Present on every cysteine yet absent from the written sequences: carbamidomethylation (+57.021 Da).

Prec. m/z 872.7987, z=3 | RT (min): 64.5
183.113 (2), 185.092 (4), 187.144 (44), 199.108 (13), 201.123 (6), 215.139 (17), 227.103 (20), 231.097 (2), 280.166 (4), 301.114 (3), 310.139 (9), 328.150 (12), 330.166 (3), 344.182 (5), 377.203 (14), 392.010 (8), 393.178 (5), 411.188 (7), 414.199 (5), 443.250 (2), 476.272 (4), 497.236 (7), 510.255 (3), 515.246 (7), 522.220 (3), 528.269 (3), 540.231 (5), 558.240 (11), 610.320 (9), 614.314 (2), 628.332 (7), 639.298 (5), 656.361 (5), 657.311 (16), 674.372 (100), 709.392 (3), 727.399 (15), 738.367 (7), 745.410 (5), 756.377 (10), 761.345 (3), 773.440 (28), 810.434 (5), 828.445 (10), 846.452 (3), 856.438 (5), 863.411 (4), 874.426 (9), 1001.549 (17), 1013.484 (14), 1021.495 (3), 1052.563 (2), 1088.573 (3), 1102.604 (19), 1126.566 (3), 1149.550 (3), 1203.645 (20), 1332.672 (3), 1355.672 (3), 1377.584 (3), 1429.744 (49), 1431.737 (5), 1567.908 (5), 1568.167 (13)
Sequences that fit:
1. TISSGSIVTIEVPETTEVVPTVTEK | confident, 99%
Formula: C114H194N26O43 | Calculated mass: 2615.3793 Da | Precursor error: -1.9 ppm | Bonds covered: 13 of 24 | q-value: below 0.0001 | Precursor neutral mass: 2615.374 Da | Residues the ladder does not order: T1-I2, S3-V8, I10-E11, E17-V18, P20-T21, T23-K25
Explained peaks:
183.113	IS-H2O internal
187.144	a2
199.108	PT internal
201.123	IS internal
215.139	b2
227.103	PE internal
231.097	ET internal
310.139	PET-H2O internal
328.150	PET internal
330.166	TEV internal
344.182	TIE internal
377.203	y3
443.250	VTIE internal
476.272	y4
515.246	b6-H2O
528.269	PTVTE internal
558.240	PETTE internal
628.332	b7-H2O
656.361	y6-H2O
657.311	PETTEV internal
674.372	y6
727.399	b8-H2O
745.410	b8
773.440	y7
828.445	b9-H2O
846.452	b9
1001.549	y9
1088.573	b11
1102.604	y10
1203.645	y11
1332.672	y12
1429.744	y13

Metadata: Source organism: Schistosoma mansoni. Conditions of this sample: material: esophageal fragment; time: adult, 45 days after mouse infection. Proteins were subjected to digestion with trypsin.